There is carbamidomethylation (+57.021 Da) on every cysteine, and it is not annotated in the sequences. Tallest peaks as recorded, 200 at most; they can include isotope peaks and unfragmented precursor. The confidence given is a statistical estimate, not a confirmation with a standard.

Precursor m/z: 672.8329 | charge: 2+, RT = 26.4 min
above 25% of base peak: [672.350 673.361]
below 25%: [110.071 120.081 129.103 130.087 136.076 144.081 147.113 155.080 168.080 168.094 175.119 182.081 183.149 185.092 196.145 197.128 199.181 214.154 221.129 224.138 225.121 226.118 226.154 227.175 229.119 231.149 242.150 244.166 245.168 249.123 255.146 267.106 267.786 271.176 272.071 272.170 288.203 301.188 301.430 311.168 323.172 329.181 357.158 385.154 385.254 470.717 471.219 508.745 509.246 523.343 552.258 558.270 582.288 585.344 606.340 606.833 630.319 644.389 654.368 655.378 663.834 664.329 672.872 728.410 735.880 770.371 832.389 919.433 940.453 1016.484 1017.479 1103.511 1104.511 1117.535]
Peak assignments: 175.119 y1 +R | 272.170 y2 +P | 385.254 y3 +L | 585.344 y5 +AE | 832.389 y7 +CS | 919.433 y8 +S | 1016.484 y9 +P | 508.745 y9++ | 1103.511 y10 +S | 552.258 y10++ | 242.150 b2 +QL | 329.181 b3 +S | 255.146 y2-NH3 | 654.368 y6-H2O | 224.138 b2-H2O | 225.121 b2-NH3 | 311.168 b3-H2O | 214.154 a2 | 301.188 a3 | 663.834 p-H2O++ | 185.092 internal SP | 509.246 y9++ M+1 | 1017.479 y9 M+1 | 1104.511 y10 M+1
Leading candidate: QLSPSCSAELPR, probability 99%
Elemental formula: C55H93N17O20S | Error: +0.7 ppm | Intensity explained: 19% | Bonds covered: 8 of 11 | Protein: Niban apoptosis regulator 2b (niban2b, F1R7A2) | Residues: 506-517 | Protein's organism: Danio rerio | Order not fixed by the main ion series: Q1-L2, C6-S7, A8-E9

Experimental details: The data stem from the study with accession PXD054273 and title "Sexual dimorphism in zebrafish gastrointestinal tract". The sample comes from Danio rerio. The sample: material: gastrointestinal tract. Digestion of the proteins employed trypsin. The mass spectrometer used was Q Exactive HF, with HCD as the fragmentation method.